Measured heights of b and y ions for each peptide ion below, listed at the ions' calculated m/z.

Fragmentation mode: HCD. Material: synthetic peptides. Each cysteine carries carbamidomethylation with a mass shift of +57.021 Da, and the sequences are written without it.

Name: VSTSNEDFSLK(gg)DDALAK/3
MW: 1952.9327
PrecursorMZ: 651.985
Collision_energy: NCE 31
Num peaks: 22
147.113 460 y(1)
187.108 659 b(2)
218.150 719 y(2)
331.234 240 y(3)
402.271 380 y(4)
437.735 200 y(7)^2+
494.277 210 y(8)^2+
517.298 370 y(5)
537.793 150 y(9)^2+
611.327 120 y(10)^2+
618.273 20 b(6)
632.325 999 y(6)
668.841 60 y(11)^2+
733.362 120 y(12)^2+
790.384 190 y(13)^2+
833.900 240 y(14)^2+
874.463 889 y(7)
884.423 220 y(15)^2+
927.939 170 y(16)^2+
987.547 480 y(8)
1074.579 819 y(9)
1221.647 330 y(10)

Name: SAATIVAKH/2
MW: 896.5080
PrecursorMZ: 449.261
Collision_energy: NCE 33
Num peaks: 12
156.077 999 y(1)
159.076 480 b(2)
230.114 120 b(3)
284.172 120 y(2)
331.161 60 b(4)
334.708 30 y(6)^2+
355.209 140 y(3)
370.227 60 y(7)^2+
454.277 230 y(4)
567.361 160 y(5)
668.409 140 y(6)
739.446 150 y(7)

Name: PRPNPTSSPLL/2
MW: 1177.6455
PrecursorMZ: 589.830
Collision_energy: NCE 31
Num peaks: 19
132.102 100 y(1)
245.186 80 y(2)
254.161 190 b(2)
281.658 20 b(5)^2+
332.182 180 b(6)^2+
342.239 470 y(3)
375.698 30 b(7)^2+
419.214 110 b(8)^2+
429.271 70 y(4)
465.257 160 b(4)
467.741 240 b(9)^2+
524.283 90 b(10)^2+
562.310 30 b(5)
663.357 150 b(6)
714.403 40 y(7)
750.389 160 b(7)
837.421 999 b(8)
925.499 40 y(9)
1047.558 310 b(10)

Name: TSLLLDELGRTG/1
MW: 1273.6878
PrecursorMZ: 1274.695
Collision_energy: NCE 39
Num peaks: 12
177.087 112 y(2)
189.087 212 b(2)
302.171 699 b(3)
333.188 87 y(3)
390.210 125 y(4)
415.255 300 b(4)
503.294 475 y(5)
632.336 999 y(6)
747.363 112 y(7)
860.447 50 y(8)
1098.615 62 b(10)
1173.647 62 y(11)

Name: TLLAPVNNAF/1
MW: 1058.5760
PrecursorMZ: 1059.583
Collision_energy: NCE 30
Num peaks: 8
215.139 280 b(2)
328.223 370 b(3)
399.260 150 b(4)
465.209 110 y(4)
595.381 40 b(6)
661.330 999 y(6)
732.367 210 y(7)
823.467 40 b(8)

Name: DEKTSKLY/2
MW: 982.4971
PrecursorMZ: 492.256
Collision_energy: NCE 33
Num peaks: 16
182.081 999 y(1)
245.077 230 b(2)
295.165 310 y(2)
345.177 50 b(6)^2+
370.221 360 y(6)^2+
373.172 100 b(3)
401.719 230 b(7)^2+
423.260 130 y(3)
434.742 200 y(7)^2+
474.219 240 b(4)
510.292 170 y(4)
561.251 140 b(5)
611.340 480 y(5)
689.346 380 b(6)
739.435 400 y(6)
802.430 260 b(7)

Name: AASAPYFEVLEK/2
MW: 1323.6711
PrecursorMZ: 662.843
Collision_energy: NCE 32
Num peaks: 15
143.081 250 b(2)
147.113 50 y(1)
230.114 290 b(3)
276.155 40 y(2)
301.151 40 b(4)
389.239 80 y(3)
488.308 100 y(4)
512.771 639 y(8)^2+
548.290 70 y(9)^2+
617.350 80 y(5)
764.419 270 y(6)
927.482 200 y(7)
1024.535 999 y(8)
1095.572 90 y(9)
1182.604 140 y(10)

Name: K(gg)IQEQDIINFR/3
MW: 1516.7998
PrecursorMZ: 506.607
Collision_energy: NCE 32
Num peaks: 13
175.119 120 y(1)
322.187 80 y(2)
356.229 130 b(2)
371.198 40 b(5)^2+
436.230 420 y(3)
484.288 150 b(3)
549.314 999 y(4)
613.330 90 b(4)
662.398 230 y(5)
741.389 50 b(5)
777.425 290 y(6)
856.416 250 b(6)
969.500 40 b(7)

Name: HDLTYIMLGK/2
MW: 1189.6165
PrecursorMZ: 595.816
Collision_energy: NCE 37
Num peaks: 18
147.113 360 y(1)
204.134 999 y(2)
253.093 989 b(2)
317.218 480 y(3)
366.177 220 b(3)
372.190 10 b(6)^2+
448.259 330 y(4)
467.225 200 b(4)
561.343 80 y(5)
630.288 669 b(5)
724.406 50 y(6)
743.372 639 b(6)
825.454 60 y(7)
874.413 210 b(7)
938.538 60 y(8)
987.497 10 b(8)
1044.518 10 b(9)
1053.565 70 y(9)